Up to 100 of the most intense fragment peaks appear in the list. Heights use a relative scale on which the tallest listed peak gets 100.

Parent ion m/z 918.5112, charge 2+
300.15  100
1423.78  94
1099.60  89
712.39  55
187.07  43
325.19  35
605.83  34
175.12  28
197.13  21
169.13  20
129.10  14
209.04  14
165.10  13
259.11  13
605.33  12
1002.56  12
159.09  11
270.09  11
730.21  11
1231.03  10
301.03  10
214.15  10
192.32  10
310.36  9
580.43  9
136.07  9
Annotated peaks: [(175.12, "y1"), (1099.60, "y10"), (1423.78, "y13"), (712.39, "y13(2+)"), (187.07, "b2"), (300.15, "b3"), (605.33, "y11-H2O(2+)"), (605.83, "y11-NH3(2+)"), (169.13, "PV-CO internal"), (197.13, "PV internal"), (325.19, "PVQ internal")]
Candidate peptides:
- GELLPVQPLKAESALDR | probable, 90%
PTMs: none
Precursor error: -4.0 ppm
Share of listed intensity explained: 76%
Bonds covered: 5 of 16
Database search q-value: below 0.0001
Organism: Nitrospira moscoviensis

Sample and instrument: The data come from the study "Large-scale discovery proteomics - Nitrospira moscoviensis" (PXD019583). The sample under study is from Nitrospira moscoviensis. Sample details: run type: fraction series; strain: M-1; genome: NZ_CP011801.1; material: cells; medium: NOB mineral salts medium with nitrite; setting: membrane bioreactor, steady state; extract: soluble protein fraction, high pH reversed-phase fractionated; fraction: high pH fraction 8. Digestion enzyme: trypsin. The spectra were recorded on Q Exactive.